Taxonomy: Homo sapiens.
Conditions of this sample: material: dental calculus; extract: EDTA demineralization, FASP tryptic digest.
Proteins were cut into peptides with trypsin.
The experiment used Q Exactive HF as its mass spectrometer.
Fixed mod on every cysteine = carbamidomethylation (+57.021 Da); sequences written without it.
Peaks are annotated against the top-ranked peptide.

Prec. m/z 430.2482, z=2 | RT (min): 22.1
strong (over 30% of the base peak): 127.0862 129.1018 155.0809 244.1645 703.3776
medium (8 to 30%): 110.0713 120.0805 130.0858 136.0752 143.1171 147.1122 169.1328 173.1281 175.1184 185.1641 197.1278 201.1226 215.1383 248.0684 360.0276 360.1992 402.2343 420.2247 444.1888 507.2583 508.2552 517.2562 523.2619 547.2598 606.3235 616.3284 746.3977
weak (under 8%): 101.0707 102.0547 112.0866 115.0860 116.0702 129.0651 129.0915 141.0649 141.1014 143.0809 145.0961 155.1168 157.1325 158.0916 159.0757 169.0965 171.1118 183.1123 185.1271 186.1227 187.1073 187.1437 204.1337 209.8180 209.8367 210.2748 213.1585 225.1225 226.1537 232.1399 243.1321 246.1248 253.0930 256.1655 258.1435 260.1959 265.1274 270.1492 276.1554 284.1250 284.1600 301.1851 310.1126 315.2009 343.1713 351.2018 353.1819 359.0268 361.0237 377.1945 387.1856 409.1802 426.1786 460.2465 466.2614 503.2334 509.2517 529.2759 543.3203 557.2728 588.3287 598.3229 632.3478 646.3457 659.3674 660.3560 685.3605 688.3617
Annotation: no ion series assigned
Putative IDs: no confident match
Measured neutral mass: 858.482 Da